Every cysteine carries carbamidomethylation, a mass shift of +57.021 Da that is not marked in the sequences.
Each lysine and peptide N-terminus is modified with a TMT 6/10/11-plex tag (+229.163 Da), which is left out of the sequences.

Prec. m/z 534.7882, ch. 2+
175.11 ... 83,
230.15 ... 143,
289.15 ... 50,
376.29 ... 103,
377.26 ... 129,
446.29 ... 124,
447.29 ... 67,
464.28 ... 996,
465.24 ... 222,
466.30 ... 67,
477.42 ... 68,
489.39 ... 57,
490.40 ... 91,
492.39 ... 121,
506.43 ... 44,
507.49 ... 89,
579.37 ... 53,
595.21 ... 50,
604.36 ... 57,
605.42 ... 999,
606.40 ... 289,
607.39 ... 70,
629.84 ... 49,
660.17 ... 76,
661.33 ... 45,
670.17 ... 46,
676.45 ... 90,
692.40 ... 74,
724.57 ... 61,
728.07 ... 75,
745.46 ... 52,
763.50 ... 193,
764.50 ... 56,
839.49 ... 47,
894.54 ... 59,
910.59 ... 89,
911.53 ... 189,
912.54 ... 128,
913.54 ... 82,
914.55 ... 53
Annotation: 175.11 y(1); 464.28 y(4); 579.37 y(5); 692.40 y(6); 377.26 b(1); 490.40 b(2); 605.42 b(3); 676.45 b(4); 763.50 b(5); 894.54 b(6); 289.15 y(2)-NH3; 376.29 y(3)-NH3; 446.29 y(4)-H2O; 745.46 b(5)-H2O; 465.24 y(4) M+1; 606.40 b(3) M+1; 764.50 b(5) M+1
Top candidate: FLDASMR
Estimated probability: 99%
Modifications: only the fixed ones
Calculated monoisotopic mass: 1067.5637 Da
Intensity explained: 67%
Bond coverage: 6 of 6
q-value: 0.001
Source protein: COP9 signalosome complex subunit 4 (PECAL_4P10270, A0A8J2SNR5)
Position in protein: 196-202
Species: Pelagomonas calceolata
Precursor neutral mass: 1067.562 Da
Order not shown by the fragments: none

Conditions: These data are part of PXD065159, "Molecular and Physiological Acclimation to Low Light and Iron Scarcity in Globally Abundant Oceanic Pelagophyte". Taxonomy: Pelagomonas calceolata. Recorded for this sample: strain: CCMP1756; material: cells; medium: Aquil synthetic seawater; mixed conditions: iron replete, deplete and resupply at high and low light, day and night, plus pooled reference; fraction: 3. The proteins underwent trypsin digestion. Recorded with CID fragmentation (instrument: LTQ Orbitrap Velos). MS2 resolution: low (0.5 m/z tolerance).